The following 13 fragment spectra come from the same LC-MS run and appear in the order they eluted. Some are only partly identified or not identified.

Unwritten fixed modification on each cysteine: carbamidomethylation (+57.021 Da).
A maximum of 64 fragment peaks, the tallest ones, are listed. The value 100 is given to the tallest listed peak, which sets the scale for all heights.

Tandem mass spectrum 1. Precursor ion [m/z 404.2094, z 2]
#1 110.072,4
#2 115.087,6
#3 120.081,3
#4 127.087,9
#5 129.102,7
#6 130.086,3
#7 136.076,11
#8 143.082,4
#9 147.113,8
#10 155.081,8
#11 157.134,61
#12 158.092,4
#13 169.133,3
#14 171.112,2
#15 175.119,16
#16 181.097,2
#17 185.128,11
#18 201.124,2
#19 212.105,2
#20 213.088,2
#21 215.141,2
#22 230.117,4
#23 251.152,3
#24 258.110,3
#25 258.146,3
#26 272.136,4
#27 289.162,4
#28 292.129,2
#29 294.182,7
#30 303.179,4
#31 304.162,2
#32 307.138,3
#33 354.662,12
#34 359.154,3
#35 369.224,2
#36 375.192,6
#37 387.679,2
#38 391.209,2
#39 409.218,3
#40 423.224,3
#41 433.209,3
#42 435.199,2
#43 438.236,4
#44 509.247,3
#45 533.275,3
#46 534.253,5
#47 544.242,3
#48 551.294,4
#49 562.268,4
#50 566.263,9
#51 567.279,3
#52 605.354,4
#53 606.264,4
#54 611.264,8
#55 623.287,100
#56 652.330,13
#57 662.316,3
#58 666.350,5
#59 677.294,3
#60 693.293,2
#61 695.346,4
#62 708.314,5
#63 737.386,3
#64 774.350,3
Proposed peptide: AIGGGYGGR
Certainty: 0.98
Other possibilities: nothing close
Calculated mass: 806.4035 Da | Precursor error: +0.9 ppm | Intensity explained: 52% | Order not shown by the fragments: A1-I2, G5-Y6
Ion assignments:
Imm-Y 136.076
a2 157.134
y1-NH3 158.092
internal IG 171.112
y1 175.119
b2 185.128
y3-NH3 272.136
y3 289.162
y4-NH3 435.199
y5 509.247
y6 566.263
y7-NH3 606.264
y7 623.287

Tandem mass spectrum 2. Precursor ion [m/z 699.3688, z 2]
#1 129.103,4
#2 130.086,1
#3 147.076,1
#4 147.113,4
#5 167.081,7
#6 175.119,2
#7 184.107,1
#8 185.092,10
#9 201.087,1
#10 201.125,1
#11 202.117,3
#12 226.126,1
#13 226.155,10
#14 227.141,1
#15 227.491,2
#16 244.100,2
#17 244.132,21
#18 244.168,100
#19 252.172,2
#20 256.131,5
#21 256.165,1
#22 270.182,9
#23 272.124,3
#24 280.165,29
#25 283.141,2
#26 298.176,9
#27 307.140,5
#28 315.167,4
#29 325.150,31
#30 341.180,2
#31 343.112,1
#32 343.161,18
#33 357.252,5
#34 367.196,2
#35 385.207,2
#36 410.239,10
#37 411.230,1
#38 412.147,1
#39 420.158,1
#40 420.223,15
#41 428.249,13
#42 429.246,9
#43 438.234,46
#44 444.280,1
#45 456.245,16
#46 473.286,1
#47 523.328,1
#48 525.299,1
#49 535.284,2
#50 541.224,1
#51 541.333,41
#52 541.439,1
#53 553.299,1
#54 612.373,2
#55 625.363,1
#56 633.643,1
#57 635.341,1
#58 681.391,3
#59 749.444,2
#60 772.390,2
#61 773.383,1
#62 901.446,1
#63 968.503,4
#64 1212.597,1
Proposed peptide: unidentified

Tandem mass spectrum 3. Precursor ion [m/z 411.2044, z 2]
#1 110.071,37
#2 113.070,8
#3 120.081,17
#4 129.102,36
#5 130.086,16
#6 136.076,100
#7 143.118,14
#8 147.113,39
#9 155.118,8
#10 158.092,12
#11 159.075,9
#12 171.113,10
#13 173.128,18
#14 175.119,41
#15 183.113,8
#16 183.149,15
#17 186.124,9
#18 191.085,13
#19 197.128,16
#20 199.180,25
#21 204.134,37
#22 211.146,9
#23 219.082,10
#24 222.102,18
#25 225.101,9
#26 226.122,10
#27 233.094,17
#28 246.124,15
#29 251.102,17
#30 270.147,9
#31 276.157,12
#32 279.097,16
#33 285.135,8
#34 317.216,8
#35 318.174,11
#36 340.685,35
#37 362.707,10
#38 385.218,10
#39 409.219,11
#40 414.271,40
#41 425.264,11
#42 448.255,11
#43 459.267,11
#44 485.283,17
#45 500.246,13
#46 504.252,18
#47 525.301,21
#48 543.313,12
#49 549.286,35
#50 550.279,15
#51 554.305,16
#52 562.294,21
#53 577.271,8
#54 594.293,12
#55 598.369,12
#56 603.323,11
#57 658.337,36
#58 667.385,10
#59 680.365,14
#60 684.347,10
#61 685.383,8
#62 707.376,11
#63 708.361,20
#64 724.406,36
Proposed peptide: YDEPLGK
Certainty: 0.90
Other possibilities: nothing close
Calculated mass: 820.3967 Da | Precursor error: -3.0 ppm | Intensity explained: 34% | Order not shown by the fragments: none
Ion assignments:
y1-H2O 129.102
y1-NH3 130.086
Imm-Y 136.076
y1 147.113
y2-H2O 186.124
y2 204.134
a2 251.102
b2 279.097
y3 317.216
y4 414.271
y5-H2O 525.301
y5 543.313
y6 658.337

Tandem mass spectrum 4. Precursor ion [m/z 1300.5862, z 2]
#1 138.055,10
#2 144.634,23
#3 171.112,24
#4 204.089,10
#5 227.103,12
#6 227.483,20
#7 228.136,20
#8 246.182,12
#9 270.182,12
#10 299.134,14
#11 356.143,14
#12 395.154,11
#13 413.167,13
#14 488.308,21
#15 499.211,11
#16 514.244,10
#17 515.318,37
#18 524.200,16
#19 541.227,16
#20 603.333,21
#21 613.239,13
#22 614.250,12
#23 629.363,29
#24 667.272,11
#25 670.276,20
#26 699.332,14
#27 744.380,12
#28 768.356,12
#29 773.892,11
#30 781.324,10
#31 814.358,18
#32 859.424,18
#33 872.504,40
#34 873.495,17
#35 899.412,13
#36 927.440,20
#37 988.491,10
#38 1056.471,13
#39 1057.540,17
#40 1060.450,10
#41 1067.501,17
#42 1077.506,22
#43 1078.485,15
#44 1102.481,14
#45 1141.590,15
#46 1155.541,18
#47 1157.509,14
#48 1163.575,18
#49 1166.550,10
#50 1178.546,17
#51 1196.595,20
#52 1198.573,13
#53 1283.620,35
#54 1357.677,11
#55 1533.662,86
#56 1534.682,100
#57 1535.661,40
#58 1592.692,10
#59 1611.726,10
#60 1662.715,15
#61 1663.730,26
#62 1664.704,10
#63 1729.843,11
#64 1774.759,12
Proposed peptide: AVVQGPEEQEPEETSMDDNPTAVK
Certainty: 0.90
Other possibilities: nothing close
Calculated mass: 2599.1596 Da | Precursor error: -0.7 ppm | Intensity explained: 32% | Order not shown by the fragments: A1-V2, Q4-Q9, P11-E13, S15-M16, P20-A22, V23-K24
Ion assignments:
b2 171.112
y2 246.182
b3 270.182
internal PEE 356.143
internal GPEE 413.167
y5 515.318
y6 629.363
y7 744.380
y8 859.424
y10-NH3 1060.450
b10 1067.501
y10 1077.506
y21-NH3(2+) 1157.509
y11 1178.546
y14 1533.662
b15-H2O 1592.692
y15 1662.715
y15 M+1 1663.730

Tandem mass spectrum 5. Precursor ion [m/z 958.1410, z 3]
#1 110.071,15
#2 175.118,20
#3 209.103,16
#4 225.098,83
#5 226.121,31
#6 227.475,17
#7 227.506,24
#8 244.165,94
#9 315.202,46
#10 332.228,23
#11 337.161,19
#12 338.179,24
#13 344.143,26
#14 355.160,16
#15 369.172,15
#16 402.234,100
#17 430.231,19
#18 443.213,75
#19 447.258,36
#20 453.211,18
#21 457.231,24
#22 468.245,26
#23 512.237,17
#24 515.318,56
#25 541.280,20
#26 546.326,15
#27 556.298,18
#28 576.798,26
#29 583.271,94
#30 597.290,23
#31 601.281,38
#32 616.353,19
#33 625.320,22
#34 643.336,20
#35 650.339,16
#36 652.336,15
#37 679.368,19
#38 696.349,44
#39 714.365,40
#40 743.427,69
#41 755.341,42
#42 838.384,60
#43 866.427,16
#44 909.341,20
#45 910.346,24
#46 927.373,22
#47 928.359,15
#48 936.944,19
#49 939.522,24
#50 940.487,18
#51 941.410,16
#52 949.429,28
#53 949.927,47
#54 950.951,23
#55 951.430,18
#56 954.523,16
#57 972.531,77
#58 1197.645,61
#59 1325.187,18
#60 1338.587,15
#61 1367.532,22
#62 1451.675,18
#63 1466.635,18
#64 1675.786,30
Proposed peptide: SHIDIIHGHAAFTCDPQPTVEVN(deam)GKK
Certainty: 0.80
Other possibilities: nothing close
Ion assignments:
Imm-H 110.071
b2 225.098
y3-NH3 315.202
y3 332.228
internal GHAA 337.161
b3 338.179
internal EVN(deam) 344.143
y4-NH3 430.231
internal VEVN(deam) 443.213
y4 447.258
b4 453.211
b10(2+) 541.280
y5 546.326
b11(2+) 576.798
b12(2+) 650.339
b6 679.368
b15(2+) 838.384
b17(2+) 950.951
y9-H2O 954.523
y9 972.531
y11 1197.645
b15 1675.786

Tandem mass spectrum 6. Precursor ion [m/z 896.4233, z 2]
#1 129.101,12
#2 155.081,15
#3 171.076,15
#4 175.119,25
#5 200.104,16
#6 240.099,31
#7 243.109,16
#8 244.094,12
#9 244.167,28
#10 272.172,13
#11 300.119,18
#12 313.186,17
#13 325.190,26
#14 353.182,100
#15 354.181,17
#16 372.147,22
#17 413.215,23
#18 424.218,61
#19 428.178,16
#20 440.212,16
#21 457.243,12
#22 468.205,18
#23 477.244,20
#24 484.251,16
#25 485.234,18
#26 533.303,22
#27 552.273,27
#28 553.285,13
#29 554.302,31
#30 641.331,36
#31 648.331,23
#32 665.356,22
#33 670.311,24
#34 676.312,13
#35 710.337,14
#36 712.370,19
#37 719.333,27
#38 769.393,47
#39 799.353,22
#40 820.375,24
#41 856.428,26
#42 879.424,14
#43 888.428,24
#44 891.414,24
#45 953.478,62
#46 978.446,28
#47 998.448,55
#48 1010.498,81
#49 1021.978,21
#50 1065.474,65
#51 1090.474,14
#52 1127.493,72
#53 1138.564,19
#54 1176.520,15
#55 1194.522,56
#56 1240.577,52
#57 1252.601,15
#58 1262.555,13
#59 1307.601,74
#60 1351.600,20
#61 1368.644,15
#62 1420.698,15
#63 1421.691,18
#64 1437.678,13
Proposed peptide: AGNELLESSAGDDASSLR
Certainty: 0.90
Other possibilities: nothing close
Calculated mass: 1790.8282 Da | Precursor error: +2.1 ppm | Intensity explained: 32% | Order not shown by the fragments: A1-N3, G11-D12, A14-L17
Ion assignments:
y1 175.119
b3 243.109
internal AGD 244.094
b4 372.147
b5-NH3 468.205
b5 485.234
y5 533.303
y6 648.331
b7-NH3 710.337
y8 820.375
y9 891.414
y10 978.446
y11 1065.474
b12-NH3 1127.493
y12-H2O 1176.520
y12 1194.522
y13 1307.601
y14 1420.698
y14 M+1 1421.691

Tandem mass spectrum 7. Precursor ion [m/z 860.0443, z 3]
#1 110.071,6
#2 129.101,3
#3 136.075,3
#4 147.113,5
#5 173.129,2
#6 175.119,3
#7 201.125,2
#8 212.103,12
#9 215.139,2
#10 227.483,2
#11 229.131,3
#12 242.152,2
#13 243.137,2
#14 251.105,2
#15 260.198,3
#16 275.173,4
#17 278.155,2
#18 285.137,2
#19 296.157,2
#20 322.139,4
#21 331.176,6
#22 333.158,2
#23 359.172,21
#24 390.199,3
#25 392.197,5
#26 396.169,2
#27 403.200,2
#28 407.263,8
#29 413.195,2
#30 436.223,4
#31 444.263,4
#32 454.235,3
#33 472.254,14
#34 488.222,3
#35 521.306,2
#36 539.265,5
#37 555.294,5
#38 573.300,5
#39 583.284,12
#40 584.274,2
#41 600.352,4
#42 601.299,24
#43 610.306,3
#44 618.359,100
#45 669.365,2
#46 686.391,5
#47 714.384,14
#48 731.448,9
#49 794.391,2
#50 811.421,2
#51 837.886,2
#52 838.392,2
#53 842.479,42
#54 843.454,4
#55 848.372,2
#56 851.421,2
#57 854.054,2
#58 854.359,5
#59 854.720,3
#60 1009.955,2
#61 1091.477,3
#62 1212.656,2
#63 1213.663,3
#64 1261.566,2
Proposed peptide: QFHFHWGITDDCGSEHLVDGAK with a sodium ion in place of a proton (+21.982 Da) (unlocalised)
Certainty: 0.40
Other possibilities: nothing close
Ion assignments:
Imm-H 110.071
y1-H2O 129.101
y1 147.113
y2-NH3 201.125
y3 275.173
y4 390.199
b3-NH3 396.169
b3 413.195
y16(2+) 848.372
y8-NH3 851.421
precursor-H2O(3+) 854.054

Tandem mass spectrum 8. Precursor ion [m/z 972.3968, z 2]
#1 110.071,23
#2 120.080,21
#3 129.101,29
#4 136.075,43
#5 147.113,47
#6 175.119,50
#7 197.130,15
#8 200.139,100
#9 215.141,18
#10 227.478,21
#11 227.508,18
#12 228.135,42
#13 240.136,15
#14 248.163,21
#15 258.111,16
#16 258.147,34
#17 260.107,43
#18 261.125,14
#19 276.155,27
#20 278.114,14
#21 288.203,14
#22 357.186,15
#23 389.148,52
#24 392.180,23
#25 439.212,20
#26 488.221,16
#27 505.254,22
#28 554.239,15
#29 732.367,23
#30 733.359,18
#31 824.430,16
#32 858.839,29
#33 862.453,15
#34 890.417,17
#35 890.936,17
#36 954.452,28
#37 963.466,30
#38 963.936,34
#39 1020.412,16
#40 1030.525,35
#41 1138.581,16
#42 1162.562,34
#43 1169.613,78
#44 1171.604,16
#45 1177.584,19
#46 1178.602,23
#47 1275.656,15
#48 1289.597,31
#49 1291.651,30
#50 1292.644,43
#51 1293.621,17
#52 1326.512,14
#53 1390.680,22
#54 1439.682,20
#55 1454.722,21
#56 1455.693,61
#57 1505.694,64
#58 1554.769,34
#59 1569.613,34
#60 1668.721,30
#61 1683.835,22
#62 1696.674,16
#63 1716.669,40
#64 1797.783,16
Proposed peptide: NIFNEDTSDFSGMSETK, carrying a sodium ion in place of a proton (+21.982 Da) at an undetermined site
Certainty: 0.40
Other possibilities: nothing close
Ion assignments:
Imm-F 120.080
y1-H2O 129.101
y1 147.113
a2 200.139
b2 228.135
y2 248.163
y15(2+) 858.839
y12 1326.512
y14 1569.613
y15 1716.669

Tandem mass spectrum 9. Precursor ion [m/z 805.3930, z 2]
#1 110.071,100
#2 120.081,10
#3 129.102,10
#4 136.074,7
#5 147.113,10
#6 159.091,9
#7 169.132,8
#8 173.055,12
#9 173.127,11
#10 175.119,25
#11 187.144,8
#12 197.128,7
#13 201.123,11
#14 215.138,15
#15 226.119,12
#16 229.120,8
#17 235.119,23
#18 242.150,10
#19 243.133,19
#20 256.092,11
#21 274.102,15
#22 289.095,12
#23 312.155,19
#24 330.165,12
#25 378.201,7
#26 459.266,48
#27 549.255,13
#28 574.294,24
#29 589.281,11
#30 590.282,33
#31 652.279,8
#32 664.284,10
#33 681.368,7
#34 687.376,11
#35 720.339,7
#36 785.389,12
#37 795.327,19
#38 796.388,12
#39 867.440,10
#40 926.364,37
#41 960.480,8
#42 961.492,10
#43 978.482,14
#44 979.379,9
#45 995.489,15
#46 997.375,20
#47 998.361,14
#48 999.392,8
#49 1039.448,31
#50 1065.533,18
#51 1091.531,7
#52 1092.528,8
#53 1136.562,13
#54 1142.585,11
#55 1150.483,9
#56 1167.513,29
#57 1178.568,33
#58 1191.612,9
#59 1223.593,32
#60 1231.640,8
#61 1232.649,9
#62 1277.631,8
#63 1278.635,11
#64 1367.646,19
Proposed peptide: IESIQLM(ox)MVSETGR
Certainty: 0.25
Other possibilities: IESIQLMM(ox)VSETGR 0.15
Positional isomers that this scan does not fully resolve.
Ion assignments for the leading candidate:
y1 175.119
a2 215.138
b2 243.133
b3-H2O 312.155
b3 330.165
y5 549.255
precursor-H2O(2+) 796.388
b11 1277.631
b11 M+1 1278.635
y12 1367.646

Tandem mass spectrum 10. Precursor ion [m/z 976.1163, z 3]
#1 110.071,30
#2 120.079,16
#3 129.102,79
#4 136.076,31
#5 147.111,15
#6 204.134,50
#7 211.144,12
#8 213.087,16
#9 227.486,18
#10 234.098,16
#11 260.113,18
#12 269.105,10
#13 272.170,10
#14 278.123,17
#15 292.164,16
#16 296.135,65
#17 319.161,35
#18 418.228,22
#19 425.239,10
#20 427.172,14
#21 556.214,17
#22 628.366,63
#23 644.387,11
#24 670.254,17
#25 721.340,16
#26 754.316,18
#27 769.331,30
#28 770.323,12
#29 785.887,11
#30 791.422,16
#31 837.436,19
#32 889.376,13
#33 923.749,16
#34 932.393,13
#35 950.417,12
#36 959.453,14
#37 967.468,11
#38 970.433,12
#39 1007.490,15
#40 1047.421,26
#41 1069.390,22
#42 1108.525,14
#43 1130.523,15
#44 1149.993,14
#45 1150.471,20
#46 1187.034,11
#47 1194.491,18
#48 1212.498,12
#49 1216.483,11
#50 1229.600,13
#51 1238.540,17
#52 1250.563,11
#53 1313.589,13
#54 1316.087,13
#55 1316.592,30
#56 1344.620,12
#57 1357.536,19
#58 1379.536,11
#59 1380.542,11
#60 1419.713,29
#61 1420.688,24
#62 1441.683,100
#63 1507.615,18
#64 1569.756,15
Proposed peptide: GTHMENVYDFYKPDVTSEYPLVDGK with a sodium ion in place of a proton (+21.982 Da); the site is not settled
Certainty: 0.90
Other possibilities: nothing close
Organism: Bos taurus
Ion assignments:
Imm-H 110.071
Imm-F 120.079
y1-H2O 129.102
Imm-Y 136.076
y1 147.111
y2 204.134
internal PL 211.144
internal PD 213.087
internal HM 269.105
b3-H2O 278.123
internal YK 292.164
b3 296.135
y3 319.161
y4 418.228
internal PLVD 425.239
b4 427.172
b5 556.214
y6 628.366
b6 670.254
y13(2+) 721.340
b7 769.331
y7 791.422
b8 932.393
precursor-NH3(3+) 970.433
b9 1047.421
y10 1130.523
b19(2+) 1149.993
b10 1194.491
y11 1229.600
y21(2+) 1250.563
y22(2+) 1316.087
y22(2+) M+1 1316.592
y12 1344.620
b11 1357.536
y13 1441.683
y14 1569.756

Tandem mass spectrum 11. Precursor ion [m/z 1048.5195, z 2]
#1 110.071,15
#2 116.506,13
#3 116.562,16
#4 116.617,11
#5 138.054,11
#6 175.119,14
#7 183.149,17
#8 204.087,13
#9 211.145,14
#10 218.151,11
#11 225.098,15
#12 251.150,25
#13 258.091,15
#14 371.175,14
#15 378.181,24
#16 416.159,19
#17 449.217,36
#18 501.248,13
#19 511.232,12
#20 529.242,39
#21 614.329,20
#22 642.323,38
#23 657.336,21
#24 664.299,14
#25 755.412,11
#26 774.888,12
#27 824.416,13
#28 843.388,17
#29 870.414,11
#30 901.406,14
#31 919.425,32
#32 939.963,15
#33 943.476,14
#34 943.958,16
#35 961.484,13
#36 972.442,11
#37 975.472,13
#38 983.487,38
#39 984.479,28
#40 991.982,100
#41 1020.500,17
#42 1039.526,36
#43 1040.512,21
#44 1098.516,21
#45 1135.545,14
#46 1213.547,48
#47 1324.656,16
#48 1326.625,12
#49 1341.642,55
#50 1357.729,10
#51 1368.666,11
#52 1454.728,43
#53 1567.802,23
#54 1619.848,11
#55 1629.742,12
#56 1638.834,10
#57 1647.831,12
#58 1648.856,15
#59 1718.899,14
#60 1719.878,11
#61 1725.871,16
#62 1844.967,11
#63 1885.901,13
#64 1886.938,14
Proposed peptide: IPCSALLKDDITQAVACAK with a sodium ion in place of a proton (+21.982 Da) (unlocalised)
Certainty: 0.90
Other possibilities: nothing close
Ion assignments:
a2 183.149
b2 211.145
y2 218.151
internal PC 258.091
b3 371.175
y3 378.181
internal PCSA 416.159
y4 449.217
a5 501.248
b5-H2O 511.232
b5 529.242
a6 614.329
b6 642.323
b7 755.412
b14(2+) 774.888
b15(2+) 824.416
b17(2+) 939.963
y17(2+) 943.476
b18(2+) 975.472
y18-NH3(2+) 983.487
y18(2+) 991.982
b9 1020.500
precursor-H2O(2+) 1039.526
b10 1135.545
y11 1213.547
y12 1341.642
y13 1454.728
y14 1567.802
a15 1619.848
y15 1638.834
b15 1647.831
b16 1718.899
y16 1725.871
y17 1885.901

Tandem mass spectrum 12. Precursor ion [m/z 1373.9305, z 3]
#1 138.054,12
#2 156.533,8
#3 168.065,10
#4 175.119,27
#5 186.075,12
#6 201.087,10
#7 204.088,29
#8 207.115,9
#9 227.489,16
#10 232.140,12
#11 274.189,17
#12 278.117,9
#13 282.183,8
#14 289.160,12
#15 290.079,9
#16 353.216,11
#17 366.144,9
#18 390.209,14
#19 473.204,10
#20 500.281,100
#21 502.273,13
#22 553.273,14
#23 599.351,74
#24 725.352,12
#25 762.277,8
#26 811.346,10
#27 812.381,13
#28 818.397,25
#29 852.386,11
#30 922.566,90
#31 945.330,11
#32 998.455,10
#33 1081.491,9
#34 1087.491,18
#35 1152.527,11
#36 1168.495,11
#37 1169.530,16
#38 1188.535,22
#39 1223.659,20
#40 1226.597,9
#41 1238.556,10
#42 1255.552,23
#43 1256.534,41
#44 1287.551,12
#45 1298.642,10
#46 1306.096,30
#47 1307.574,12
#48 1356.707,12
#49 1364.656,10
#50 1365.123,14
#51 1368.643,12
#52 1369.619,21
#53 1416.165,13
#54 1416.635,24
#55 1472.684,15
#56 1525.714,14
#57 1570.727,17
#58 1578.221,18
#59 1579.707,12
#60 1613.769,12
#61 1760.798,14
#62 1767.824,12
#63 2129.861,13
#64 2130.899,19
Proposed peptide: AEGQSCESNPNLGYPCNHVMLSCCEGEDPLIVPEVR with an M+2 precursor
Certainty: 0.85
Other possibilities: nothing close
Calculated mass: 4116.7744 Da | Intensity explained: 39% | Organism: Bos taurus | Order not shown by the fragments: A1-E2, G3-S5, C6-E7, S8-N9, P10-N11, G13-Y14, P15-E25, G26-D28, P29-I31, P33-E34
Ion assignments:
y1 175.119
b2 201.087
y2 274.189
b5 473.204
y4 500.281
y5 599.351
b7 762.277
y8 922.566
b9-H2O 945.330
y11 1223.659
b12 1287.551
y22(2+) 1306.096
y25(2+) 1472.684
y27(2+) 1578.221

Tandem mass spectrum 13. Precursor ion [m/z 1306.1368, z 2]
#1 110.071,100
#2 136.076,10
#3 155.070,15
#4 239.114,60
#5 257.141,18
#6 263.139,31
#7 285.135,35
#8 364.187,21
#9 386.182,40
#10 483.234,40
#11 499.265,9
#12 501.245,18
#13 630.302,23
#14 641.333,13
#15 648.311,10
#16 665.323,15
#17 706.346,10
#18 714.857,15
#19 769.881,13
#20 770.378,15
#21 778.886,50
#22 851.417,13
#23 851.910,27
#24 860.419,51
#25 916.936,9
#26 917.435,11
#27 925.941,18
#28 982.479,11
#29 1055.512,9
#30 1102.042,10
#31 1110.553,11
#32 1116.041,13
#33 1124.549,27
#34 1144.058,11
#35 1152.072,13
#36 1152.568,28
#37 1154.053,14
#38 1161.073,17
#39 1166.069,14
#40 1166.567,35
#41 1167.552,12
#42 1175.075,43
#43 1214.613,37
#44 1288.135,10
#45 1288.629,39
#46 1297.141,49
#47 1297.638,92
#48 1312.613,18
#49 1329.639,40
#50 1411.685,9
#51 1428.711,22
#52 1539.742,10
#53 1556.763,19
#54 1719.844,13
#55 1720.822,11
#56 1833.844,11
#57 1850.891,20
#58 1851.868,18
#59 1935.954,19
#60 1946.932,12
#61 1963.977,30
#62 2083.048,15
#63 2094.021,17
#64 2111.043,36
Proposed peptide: QAGIDRPFTLDDVQYMIFHTPF
Certainty: 0.99
Other possibilities: nothing close
Calculated mass: 2610.2577 Da | Precursor error: +0.5 ppm | Intensity explained: 85% | Organism: Bos taurus | Order not shown by the fragments: Q1-R6, P7-D11, P21-F22
Ion assignments:
Imm-H 110.071
Imm-Y 136.076
b3-H2O 239.114
internal FH-CO 257.141
y2 263.139
internal FH 285.135
y3 364.187
internal FHT 386.182
y4-H2O 483.234
internal IFHT 499.265
y4 501.245
y5-H2O 630.302
b6 641.333
y5 648.311
b12(2+) 665.323
b13-NH3(2+) 706.346
b13(2+) 714.857
b14-H2O(2+) 769.881
b14-NH3(2+) 770.378
b14(2+) 778.886
b15-H2O(2+) 851.417
b15-NH3(2+) 851.910
b15(2+) 860.419
b16-H2O(2+) 916.936
b16-NH3(2+) 917.435
b16(2+) 925.941
b17(2+) 982.479
y8 1055.512
b19-NH3(2+) 1116.041
b19(2+) 1124.549
b20-H2O(2+) 1166.069
b20-NH3(2+) 1166.567
b20(2+) 1175.075
b11 1214.613
precursor-H2O(2+) 1297.141
precursor-NH3(2+) 1297.638
b12-NH3 1312.613
b12 1329.639
b13-NH3 1411.685
b13 1428.711
b14-NH3 1539.742
b14 1556.763
b15 1719.844
b16-NH3 1833.844
b16 1850.891
a17 1935.954
b17-NH3 1946.932
b17 1963.977
b18-NH3 2094.021
b18 2111.043

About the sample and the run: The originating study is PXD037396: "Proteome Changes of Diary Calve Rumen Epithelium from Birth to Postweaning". Sample from Bos taurus. Experimental condition: strain: Holstein; material: rumen epithelium. Digested with trypsin. The instrument was Q Exactive HF, and the fragmentation method was HCD.